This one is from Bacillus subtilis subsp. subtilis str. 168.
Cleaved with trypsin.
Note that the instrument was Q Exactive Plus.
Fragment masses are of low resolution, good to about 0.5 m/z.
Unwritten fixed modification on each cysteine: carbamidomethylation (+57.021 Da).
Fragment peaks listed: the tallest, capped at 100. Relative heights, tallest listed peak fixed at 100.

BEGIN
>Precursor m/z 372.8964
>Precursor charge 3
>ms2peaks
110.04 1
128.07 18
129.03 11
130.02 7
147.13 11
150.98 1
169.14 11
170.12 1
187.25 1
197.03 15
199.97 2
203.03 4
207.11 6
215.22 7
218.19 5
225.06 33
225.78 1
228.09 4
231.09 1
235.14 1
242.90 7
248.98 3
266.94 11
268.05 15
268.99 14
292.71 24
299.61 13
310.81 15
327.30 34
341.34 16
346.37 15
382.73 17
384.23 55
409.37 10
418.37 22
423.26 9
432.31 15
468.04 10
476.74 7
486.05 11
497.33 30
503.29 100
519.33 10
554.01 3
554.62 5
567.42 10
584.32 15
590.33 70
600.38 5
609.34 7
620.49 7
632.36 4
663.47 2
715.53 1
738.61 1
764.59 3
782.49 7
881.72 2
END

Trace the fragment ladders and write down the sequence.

The precursor, m/z 372.8964 with charge state 3+, has neutral mass 1115.667 Da.

The y-ion series, read from the C-terminus, with a start of 19.018 (water plus a proton):
y1 147.13: +128.11 = K/Q
y2 218.19: +71.06 = A
y4 418.37: +200.18 = possibly A + E, or L/I + S, or T + V (order not shown)
y5 519.33: +100.96 = T
y6 620.49: +101.16 = T
From the end of the y ladder to the whole peptide (MH+): 496.18 = a gap, left open

Reading the b ions from the N-terminus, with a proton (1.007) as the start:
b2 228.09: +227.08 = possibly A + R, or K/Q + V, or L/I + N (order not shown)
b3 327.30: +99.21 = V
b4 384.23: +56.93 = G
b5 497.33: +113.10 = L/I

These singly charged ions give only part of the sequence: <227.08>VGLTT<200.18>A(K/Q). Mass does not tell L from I, so L stands for either.

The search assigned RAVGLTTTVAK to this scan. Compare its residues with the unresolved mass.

227.08 = RA (calculated 227.138)
200.18 = TV (calculated 200.116)
Peptide mass: 1115.666 Da (calculated).

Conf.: high
Peak annotations: 147.13 y1 | 218.19 y2 | 418.37 y4 | 519.33 y5 | 620.49 y6 | 310.81 y6++ | 228.09 b2 | 327.30 b3 | 384.23 b4 | 497.33 b5 | 299.61 b6++ | 486.05 b10++ | 341.34 b7-H2O++ | 782.49 b8-H2O